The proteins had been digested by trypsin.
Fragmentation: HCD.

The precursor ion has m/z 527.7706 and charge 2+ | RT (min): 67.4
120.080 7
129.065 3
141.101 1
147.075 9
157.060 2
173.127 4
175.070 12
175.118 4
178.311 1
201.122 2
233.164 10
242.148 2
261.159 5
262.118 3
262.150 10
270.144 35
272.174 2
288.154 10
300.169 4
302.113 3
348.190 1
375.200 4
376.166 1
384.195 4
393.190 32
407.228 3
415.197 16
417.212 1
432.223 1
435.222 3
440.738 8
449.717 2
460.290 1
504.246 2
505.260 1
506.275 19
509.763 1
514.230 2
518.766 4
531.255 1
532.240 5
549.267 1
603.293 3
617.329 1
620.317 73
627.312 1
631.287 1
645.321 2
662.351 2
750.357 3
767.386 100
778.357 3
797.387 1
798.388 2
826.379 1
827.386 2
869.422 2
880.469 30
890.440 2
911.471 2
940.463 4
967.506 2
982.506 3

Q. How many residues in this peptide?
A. Number of residues: 9.

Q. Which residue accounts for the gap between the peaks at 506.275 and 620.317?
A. Taking the difference yields 114.042, in agreement with asparagine (N), residue mass 114.043.

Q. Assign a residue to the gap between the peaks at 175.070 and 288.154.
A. Measured gap 113.084 versus residue mass 113.084: a match to leucine or isoleucine (L/I).

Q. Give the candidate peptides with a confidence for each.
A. SSLFNIMSR
Probability: 99%

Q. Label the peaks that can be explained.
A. {"120.080": "Imm-F", "147.075": "a2", "157.060": "b2-H2O", "173.127": "int(SL-CO)", "175.070": "b2", "175.118": "y1", "201.122": "int(SL)", "233.164": "int(LF-CO)", "261.159": "int(LF)", "262.118": "int(FN)", "262.150": "y2", "270.144": "b3-H2O", "288.154": "b3", "348.190": "int(SLF)", "375.200": "int(LFN)", "376.166": "y3-NH3", "384.195": "y6++", "393.190": "y3", "407.228": "a4", "417.212": "b4-H2O", "432.223": "y7-NH3++", "435.222": "b4", "440.738": "y7++", "506.275": "y4", "518.766": "parent-H2O++", "531.255": "b5-H2O", "532.240": "b5-NH3", "549.267": "b5", "603.293": "y5-NH3", "620.317": "y5", "645.321": "b6-NH3", "662.351": "b6", "750.357": "y6-NH3", "767.386": "y6", "880.469": "y7", "967.506": "y8"}

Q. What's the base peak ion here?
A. Identity of m/z 767.386: y6 - the last 6 residues (FNIMSR), charge 1+.

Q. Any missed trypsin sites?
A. None present.